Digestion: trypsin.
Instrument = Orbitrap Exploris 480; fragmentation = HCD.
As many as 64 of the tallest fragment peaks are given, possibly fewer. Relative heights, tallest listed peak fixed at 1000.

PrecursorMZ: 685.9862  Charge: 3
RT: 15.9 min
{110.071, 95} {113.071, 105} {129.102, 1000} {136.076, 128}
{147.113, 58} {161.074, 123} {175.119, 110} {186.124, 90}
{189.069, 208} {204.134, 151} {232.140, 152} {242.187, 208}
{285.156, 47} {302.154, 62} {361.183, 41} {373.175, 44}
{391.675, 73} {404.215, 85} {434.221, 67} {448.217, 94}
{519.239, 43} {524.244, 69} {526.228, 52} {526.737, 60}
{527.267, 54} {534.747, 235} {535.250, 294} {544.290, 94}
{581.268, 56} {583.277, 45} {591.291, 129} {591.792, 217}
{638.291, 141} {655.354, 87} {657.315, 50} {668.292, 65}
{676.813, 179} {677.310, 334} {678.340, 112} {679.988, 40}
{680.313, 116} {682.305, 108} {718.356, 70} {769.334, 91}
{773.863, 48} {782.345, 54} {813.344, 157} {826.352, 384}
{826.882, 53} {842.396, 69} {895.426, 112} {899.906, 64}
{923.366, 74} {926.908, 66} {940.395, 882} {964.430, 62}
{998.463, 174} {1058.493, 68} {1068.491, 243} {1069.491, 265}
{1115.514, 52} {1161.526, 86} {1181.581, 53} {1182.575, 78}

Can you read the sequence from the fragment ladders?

Taking the precursor at m/z 685.9862 with its charge of 3+, we get a neutral mass of 2054.937 Da.

y ions in order from the C-terminus, measured from water plus a proton (19.018):
y1 147.113: +128.095 = K
y2 204.134: +57.021 = G
y4 404.215: +200.081 = a gap, perhaps A + E, or C + P
y5 519.239: +115.024 = D
y6 682.305: +163.066 = Y
y7 813.344: +131.039 = M
y9 998.463: +185.119 = a gap, perhaps G + K
y10 1161.526: +163.063 = Y
Final y -> MH+: 894.42 = an unresolved gap

Here is the b series, read from the N-terminus and starting from a proton (1.007):
b? 373.175: +372.168 = a gap consistent with W + W
b? 581.268: +208.093 = a gap, perhaps A + H
b? 668.292: +87.024 = S
b? 782.345: +114.053 = N
b? 895.426: +113.081 = L/I
b? 1058.493: +163.067 = Y
b? 1115.514: +57.021 = G

Across the two ladders, b 1115.514 to the complement of y 813.344: 128.09 = K

Together the steps give {372.168}{208.093}SNLYGKMYD{200.081}GK, with each open stretch written as its mass. L is written for L/I.

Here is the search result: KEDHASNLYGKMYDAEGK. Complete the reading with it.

372.168 = KED (calculated 372.164)
208.093 = HA (calculated 208.096)
200.081 = AE (calculated 200.080)
Whole peptide: calculated 2054.937 Da, measured 2054.937.

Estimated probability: 0.99
Ion assignments: H immonium = 110.071, y1-H2O = 129.102, Y immonium = 136.076, y1 = 147.113, y2-H2O = 186.124, y2 = 204.134, b3 = 373.175, b7++ = 391.675, y4 = 404.215, b8++ = 448.217, y5 = 519.239, b5 = 581.268, b6 = 668.292, precursor-H2O+++ = 679.988, precursor-NH3+++ = 680.313, y6 = 682.305, y14++ = 773.863, b7 = 782.345, y7 = 813.344, b14++ = 826.882, y15++ = 842.396, b8 = 895.426, y16++ = 899.906, b16++ = 926.908, y17++ = 964.430, y9 = 998.463, b9 = 1058.493, b10 = 1115.514, y10 = 1161.526
Probably co-isolated: GMLKNGMNYEGR [z=2] - y1 = 175.119, b2 = 189.069, y2 = 232.140, b3 = 302.154, y3 = 361.183, y4 = 524.244, b5 = 544.290, y5 = 638.291, y6 = 769.334, y7 = 826.352, y8 = 940.395, y9 = 1068.491, y10 = 1181.581